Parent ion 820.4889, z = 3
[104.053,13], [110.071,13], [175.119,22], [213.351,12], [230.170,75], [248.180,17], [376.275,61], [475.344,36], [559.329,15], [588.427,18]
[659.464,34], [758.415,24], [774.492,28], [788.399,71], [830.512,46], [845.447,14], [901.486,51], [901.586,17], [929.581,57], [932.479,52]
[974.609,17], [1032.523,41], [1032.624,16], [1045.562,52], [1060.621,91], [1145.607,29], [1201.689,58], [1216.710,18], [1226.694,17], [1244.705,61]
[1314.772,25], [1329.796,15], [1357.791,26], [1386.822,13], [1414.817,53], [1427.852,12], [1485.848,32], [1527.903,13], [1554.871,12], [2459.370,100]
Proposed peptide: (tmt)-NK(tmt)EVMPSIQSLDALVK(tmt)
Certainty: firm
Modifications: a TMT 6/10/11-plex tag on the N-terminus, a TMT 6/10/11-plex tag on K2 and a TMT 6/10/11-plex tag on K16; Formula: C101[13C]12H194N23[15N]3O31S; Explained intensity: 50%; Backbone bonds with an ion: 11 of 15; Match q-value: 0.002; Source protein: Gastrokine-1 (GKN1, Q9NS71); Specificity: one end was not made by the enzyme
Peak assignments:
- 104.053: Imm-M
- 230.170: tag ion
- 376.275: y1
- 475.344: y2
- 588.427: y3
- 659.464: y4
- 774.492: y5
- 830.512: b3
- 901.586: a4
- 929.581: b4
- 974.609: y7
- 1032.624: a5
- 1060.621: b5
- 1216.710: a7
- 1226.694: b7-H2O
- 1244.705: b7
- 1329.796: a8
- 1357.791: b8
- 1485.848: b9
- 1554.871: b10-H2O

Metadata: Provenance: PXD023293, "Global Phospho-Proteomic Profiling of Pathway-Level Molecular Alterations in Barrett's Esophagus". The sample was sourced from Homo sapiens. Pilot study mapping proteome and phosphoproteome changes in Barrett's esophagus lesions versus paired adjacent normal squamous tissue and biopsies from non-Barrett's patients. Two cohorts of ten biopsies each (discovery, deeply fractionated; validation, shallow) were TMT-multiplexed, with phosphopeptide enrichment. Conditions of this sample: material: esophageal biopsy; multiplexed: Barrett's esophagus, paired adjacent normal and non-Barrett's control biopsies. The enzyme used for digestion was trypsin. The measurements were made on Q Exactive HF-X. Fragment m/z values are singly charged equivalents where a charge could be assigned, and as recorded otherwise.